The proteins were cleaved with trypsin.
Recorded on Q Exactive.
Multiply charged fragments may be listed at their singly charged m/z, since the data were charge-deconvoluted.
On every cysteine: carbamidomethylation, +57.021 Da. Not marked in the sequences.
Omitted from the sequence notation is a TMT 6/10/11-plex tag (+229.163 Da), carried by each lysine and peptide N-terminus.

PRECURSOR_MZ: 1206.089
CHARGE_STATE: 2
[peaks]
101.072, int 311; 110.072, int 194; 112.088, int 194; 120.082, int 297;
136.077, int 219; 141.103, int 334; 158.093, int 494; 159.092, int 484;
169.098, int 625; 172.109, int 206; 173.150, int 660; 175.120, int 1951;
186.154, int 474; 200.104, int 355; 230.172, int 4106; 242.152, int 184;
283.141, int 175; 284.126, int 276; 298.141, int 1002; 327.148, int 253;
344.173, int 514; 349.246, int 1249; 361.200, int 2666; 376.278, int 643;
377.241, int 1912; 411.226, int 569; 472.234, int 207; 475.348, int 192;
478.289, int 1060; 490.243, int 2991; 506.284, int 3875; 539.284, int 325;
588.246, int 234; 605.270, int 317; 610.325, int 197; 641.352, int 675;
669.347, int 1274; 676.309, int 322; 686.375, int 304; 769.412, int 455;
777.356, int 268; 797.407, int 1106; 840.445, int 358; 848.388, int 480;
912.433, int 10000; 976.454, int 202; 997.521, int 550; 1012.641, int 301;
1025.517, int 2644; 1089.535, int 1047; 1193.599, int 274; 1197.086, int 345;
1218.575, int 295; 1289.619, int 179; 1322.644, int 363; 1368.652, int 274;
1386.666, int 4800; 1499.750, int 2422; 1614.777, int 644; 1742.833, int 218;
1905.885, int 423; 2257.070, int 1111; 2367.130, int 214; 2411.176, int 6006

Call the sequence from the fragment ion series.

Precursor at m/z 1206.089 and 2+, hence neutral mass 2410.163 Da.

We read the y series from the C-terminus, starting from water plus a proton (19.018):
y1 175.120: +156.102 = R
y2 361.200: +186.080 = W
y3 490.243: +129.043 = E
y4 605.270: +115.027 = D
y5 676.309: +71.039 = A
y6 777.356: +101.047 = T
y7 848.388: +71.032 = A
y8 976.454: +128.066 = Q
y9 1089.535: +113.081 = L/I
y10 1218.575: +129.040 = E
y11 1289.619: +71.044 = A
y12 1386.666: +97.047 = P
y13 1499.750: +113.084 = L/I
y14 1614.777: +115.027 = D
y15 1742.833: +128.056 = Q
y16 1905.885: +163.052 = Y
MH+ - last y ion: 505.29 = possibly E + F, after taking off the terminal +229.16 (order not shown)

b series | from N-terminus | start H+ (1.007):
b1 377.241: +376.234 = F with the terminal +229.16
b2 506.284: +129.043 = E
b3 669.347: +163.063 = Y
b4 797.407: +128.060 = Q
b5 912.433: +115.026 = D
b6 1025.517: +113.084 = L/I
b8 1193.599: +168.082 = possibly A + P (order not shown)
b9 1322.644: +129.045 = E

The peptide matched here is FEYQDIPAELQATADEWR; its mass is calculated as 2410.164 Da. The ladders do not distinguish L from I.

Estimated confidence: secure, 99%
Interpreted peaks: 912.433: b5; 2411.176: prec; 1386.666: y12; 230.172: intact tag; 506.284: b2; 490.243: y3; 361.200: y2; 1025.517: b6; 1499.750: y13; 175.120: y1; 377.241: b1; 669.347: b3; 349.246: a1; 797.407: b4; 478.289: a2; 1089.535: y9; 298.141: internal-PAE; 641.352: a3; 1614.777: y14; 169.098: internal-PA; 411.226: internal-IPAE; 997.521: a6; 344.173: y2-NH3; 158.093: y1-NH3; 159.092: immonium W; 848.388: y7; 769.412: a4; 1905.885: y16; 1322.644: b9; 200.104: internal-QA; 1197.086: prec-H2O++; 141.103: internal-PA-CO; 539.284: internal-PAELQ; 676.309: y5; 605.270: y4; 101.072: immonium Q; 120.082: immonium F; 1218.575: y10; 1368.652: y12-H2O; 1193.599: b8; 777.356: y6; 588.246: y4-NH3; 136.077: immonium Y; 1742.833: y15; 472.234: y3-H2O; 172.109: internal-QA-CO; 976.454: y8; 610.325: internal-PAELQA; 112.088: immonium R-NH3; 242.152: internal-LQ; 1289.619: y11